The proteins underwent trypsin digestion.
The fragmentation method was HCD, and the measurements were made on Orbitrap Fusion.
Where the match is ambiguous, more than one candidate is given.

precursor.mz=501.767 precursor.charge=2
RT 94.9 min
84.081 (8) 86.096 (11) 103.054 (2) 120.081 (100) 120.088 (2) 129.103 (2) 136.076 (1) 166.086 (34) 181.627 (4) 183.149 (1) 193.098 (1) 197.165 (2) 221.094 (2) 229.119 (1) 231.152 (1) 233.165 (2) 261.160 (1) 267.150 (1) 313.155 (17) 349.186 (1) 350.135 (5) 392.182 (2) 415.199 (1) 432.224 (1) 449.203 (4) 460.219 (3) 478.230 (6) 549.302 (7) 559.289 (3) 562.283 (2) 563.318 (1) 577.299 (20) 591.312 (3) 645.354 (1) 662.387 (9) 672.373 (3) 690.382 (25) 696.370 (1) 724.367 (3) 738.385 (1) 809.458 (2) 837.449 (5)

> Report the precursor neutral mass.
The value is 1001.519 Da, the product of (m/z − 1.00728) and 2.

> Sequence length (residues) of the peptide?
Residue count: 8.

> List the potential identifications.
KGYEVIFF
Assignment confidence: 0.98
Other candidates: n/a

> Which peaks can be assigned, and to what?
166.086 is y1, 313.155 is y2, 349.186 is b3, 478.230 is b4, 577.299 is b5, 690.382 is b6, 837.449 is b7, 460.219 is b4-H2O, 559.289 is b5-H2O, 672.373 is b6-H2O, 549.302 is a5, 662.387 is a6, 809.458 is a7, 193.098 is int. GY-CO, 221.094 is int. GY, 229.119 is int. EV, 233.165 is int. IF-CO, 261.160 is int. IF, 350.135 is int. GYE, 392.182 is int. YEV, 449.203 is int. GYEV, 84.081 is imm(K-NH3), 86.096 is imm(L/I), 120.081 is imm(F), 136.076 is imm(Y)

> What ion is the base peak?
Peak at m/z 120.081, assigned imm(F): the immonium ion of phenylalanine.

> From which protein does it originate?
Endoplasmin homolog (HSP90-7, Q9STX5), residues 591 to 598; the same sequence is also encoded elsewhere (other genes: 3).

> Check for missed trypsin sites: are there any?
1, C-terminal to K1.

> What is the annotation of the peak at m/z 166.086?
The peak at m/z 166.086 is assigned to y1, which represents the last residue (F), charge 1+.